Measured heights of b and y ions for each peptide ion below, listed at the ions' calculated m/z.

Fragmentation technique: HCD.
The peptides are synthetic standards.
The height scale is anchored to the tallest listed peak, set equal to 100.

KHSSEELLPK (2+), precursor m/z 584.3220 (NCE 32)
147.113 15 y1
244.166 100 y2
266.161 5 b2
353.193 1 b3
357.250 2 y3
406.201 1 b7²⁺
520.275 27 y9²⁺
569.268 1 b5
599.376 1 y5
698.310 2 b6
811.394 5 b7
815.451 2 y7
902.483 13 y8
924.479 10 b8
1021.531 1 b9
1039.542 4 y9

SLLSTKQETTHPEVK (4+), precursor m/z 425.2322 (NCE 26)
147.113 16 y1
201.123 26 b2
236.642 3 y4²⁺
246.181 15 y2
305.171 2 y5²⁺
314.207 2 b3
375.224 2 y3
399.547 1 y10³⁺
406.219 3 y7²⁺
409.551 4 b11³⁺
433.230 11 y11³⁺
462.240 39 y12³⁺
470.740 2 y8²⁺
472.277 15 y4
499.935 100 y13³⁺
534.770 3 y9²⁺
537.630 3 y14³⁺
598.817 6 y10²⁺
609.336 2 y5
649.341 11 y11²⁺
662.349 3 b12²⁺
692.857 18 y12²⁺
710.383 2 y6
811.431 1 y7
940.473 2 y8
1068.532 1 y9

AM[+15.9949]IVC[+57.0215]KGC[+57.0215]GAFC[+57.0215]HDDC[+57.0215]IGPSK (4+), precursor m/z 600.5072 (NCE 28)
147.113 4 y1
219.080 37 b2
234.145 1 y2
331.198 4 y3
332.164 9 b3
388.219 7 y4
431.232 2 b4
501.303 1 y5
514.727 4 y9²⁺
541.883 1 y14³⁺
541.889 1 b14³⁺
594.742 2 y10²⁺
603.589 5 y16³⁺
656.932 36 y17³⁺
661.334 3 y6
668.276 2 y11²⁺
689.955 52 y18³⁺
690.277 55 b18³⁺
703.795 2 y12²⁺
722.628 1 b19³⁺
727.650 100 y19³⁺
732.306 7 y13²⁺
776.361 4 y7
776.379 4 b7
776.661 6 y20³⁺
812.321 3 y14²⁺
812.330 3 b14²⁺
840.832 13 y15²⁺
891.388 4 y8
904.879 6 y16²⁺
984.895 7 y17²⁺
1028.447 2 y9
1034.912 1 b18²⁺
1188.477 1 y10

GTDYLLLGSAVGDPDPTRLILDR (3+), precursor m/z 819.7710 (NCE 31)
159.076 2 b2
175.119 21 y1
274.103 8 b3
290.146 1 y2
437.167 6 b4
492.303 40 y8²⁺
550.251 11 b5
598.343 100 y10²⁺
655.857 2 y11²⁺
663.335 12 b6
684.367 9 y12²⁺
733.902 7 y13²⁺
769.420 9 y14²⁺
776.419 3 b7
812.936 13 y15²⁺
833.440 3 b8
841.447 70 y16²⁺
897.989 37 y17²⁺
954.531 30 y18²⁺
971.499 2 b19²⁺
983.600 6 y8
1011.073 9 y19²⁺
1092.605 3 y20²⁺
1195.679 4 y10

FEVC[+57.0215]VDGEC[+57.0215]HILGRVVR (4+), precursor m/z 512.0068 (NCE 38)
175.119 46 y1
274.187 3 y2
277.118 46 b2
350.235 6 y6²⁺
373.256 4 y3
406.777 13 y7²⁺
432.572 8 y11³⁺
470.914 3 y12³⁺
475.306 19 y8²⁺
555.322 35 y9²⁺
586.378 3 y5
619.843 4 y10²⁺
648.354 100 y11²⁺
699.462 4 y6
705.867 76 y12²⁺
755.401 46 y13²⁺
835.417 26 y14²⁺

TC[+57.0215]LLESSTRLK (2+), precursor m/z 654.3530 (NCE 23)
147.113 21 y1
260.197 17 y2
262.086 86 b2
375.170 93 b3
416.298 6 y3
488.254 37 b4
517.346 5 y4
523.814 29 y9²⁺
524.758 26 b9²⁺
581.300 8 b10²⁺
603.829 32 y10²⁺
604.378 15 y5
617.296 32 b5
691.410 94 y6
820.452 100 y7
933.536 78 y8
1046.620 74 y9
1048.509 7 b9
1161.593 8 b10

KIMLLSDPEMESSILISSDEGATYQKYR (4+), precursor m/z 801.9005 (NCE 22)
175.119 2 y1
242.186 1 b2
373.227 3 b3
401.231 2 b7²⁺
449.757 3 b8²⁺
486.311 7 b4
514.278 3 b9²⁺
544.274 3 y14³⁺
558.278 3 y9²⁺
579.799 5 b10²⁺
581.969 2 y15³⁺
599.395 11 b5
615.791 4 y10²⁺
644.320 11 b11²⁺
659.307 22 y11²⁺
686.427 3 b6
687.836 7 b12²⁺
702.823 56 y12²⁺
726.684 8 y19³⁺
731.352 37 b13²⁺
757.399 2 y5
759.365 90 y13²⁺
787.894 13 b14²⁺
815.907 100 y14²⁺
840.392 4 y22³⁺
844.436 14 b15²⁺
872.449 27 y15²⁺
900.978 5 b16²⁺
915.965 15 y16²⁺
944.494 5 b17²⁺
959.481 30 y17²⁺
988.472 2 y26³⁺
1024.003 16 y18²⁺
1027.549 14 b9
1089.523 11 y19²⁺
1158.590 4 b10
1287.632 2 b11